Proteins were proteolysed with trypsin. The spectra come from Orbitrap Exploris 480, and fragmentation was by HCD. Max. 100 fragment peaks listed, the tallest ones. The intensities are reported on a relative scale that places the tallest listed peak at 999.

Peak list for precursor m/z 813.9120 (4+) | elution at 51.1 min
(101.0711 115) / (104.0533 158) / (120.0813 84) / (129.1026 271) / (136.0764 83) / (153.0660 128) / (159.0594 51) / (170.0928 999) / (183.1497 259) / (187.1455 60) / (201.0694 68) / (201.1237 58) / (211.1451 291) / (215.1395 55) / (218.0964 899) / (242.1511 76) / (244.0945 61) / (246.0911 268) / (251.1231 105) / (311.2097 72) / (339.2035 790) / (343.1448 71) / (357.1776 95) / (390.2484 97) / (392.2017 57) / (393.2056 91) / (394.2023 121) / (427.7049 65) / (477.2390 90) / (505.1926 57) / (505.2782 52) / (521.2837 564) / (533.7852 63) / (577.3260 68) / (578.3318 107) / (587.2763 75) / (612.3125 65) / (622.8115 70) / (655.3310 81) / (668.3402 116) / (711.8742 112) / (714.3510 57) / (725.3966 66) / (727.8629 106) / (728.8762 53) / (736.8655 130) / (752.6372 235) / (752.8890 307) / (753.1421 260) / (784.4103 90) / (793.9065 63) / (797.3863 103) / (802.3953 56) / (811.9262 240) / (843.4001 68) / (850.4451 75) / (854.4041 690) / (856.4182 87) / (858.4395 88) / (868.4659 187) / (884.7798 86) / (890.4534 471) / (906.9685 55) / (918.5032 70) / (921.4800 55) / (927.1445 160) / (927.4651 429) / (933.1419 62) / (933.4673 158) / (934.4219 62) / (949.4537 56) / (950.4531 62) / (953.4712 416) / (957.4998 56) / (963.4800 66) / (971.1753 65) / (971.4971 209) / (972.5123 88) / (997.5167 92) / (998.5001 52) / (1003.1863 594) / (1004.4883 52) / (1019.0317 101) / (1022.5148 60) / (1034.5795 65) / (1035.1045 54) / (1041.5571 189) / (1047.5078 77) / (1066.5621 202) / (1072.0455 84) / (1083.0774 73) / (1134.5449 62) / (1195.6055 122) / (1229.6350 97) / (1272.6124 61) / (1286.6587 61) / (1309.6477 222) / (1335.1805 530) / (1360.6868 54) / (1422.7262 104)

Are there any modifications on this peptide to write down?
Nope.

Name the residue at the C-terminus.
Lysine, symbol K.

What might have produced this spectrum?
NMPLQPDYEKSDVISILNELVGEYDRSK
Posterior probability: 0.99
Could also be: none

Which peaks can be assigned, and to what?
a2: 218.0964
internal PLQ: 339.2035
y7: 854.4041
y26^3+: 1003.1863
y23^2+: 1335.1805
y23^3+: 890.4534
y8: 953.4712
y26^4+ M+1: 752.8890
internal PL: 211.1451
y1-H2O: 129.1026
b2: 246.0911
y26^4+ M+2: 753.1421
internal PL-CO: 183.1497
y14^2+: 811.9262
y26^4+: 752.6372
y11: 1309.6477
y9: 1066.5621
y15^2+: 868.4659
immonium M: 104.0533
y10: 1195.6055
y5: 668.3402
immonium Q: 101.0711
y12^2+: 711.8742
y12: 1422.7262
y6: 797.3863
y18^2+: 1019.0317
y3: 390.2484
internal LNE: 357.1776
y8^2+: 477.2390
b17^2+: 972.5123
immonium Y: 136.0764
y11^2+: 655.3310
internal LQ: 242.1511
y19^2+: 1083.0774
b3: 343.1448
b17-H2O^2+: 963.4800
y7^2+: 427.7049
y9^2+: 533.7852
y24^3+: 933.1419
y22^2+: 1286.6587
internal NE: 244.0945
internal IS: 201.1237
internal PDYE: 505.1926
internal PLQPDY: 714.3510
b16-H2O^2+: 906.9685
y4: 505.2782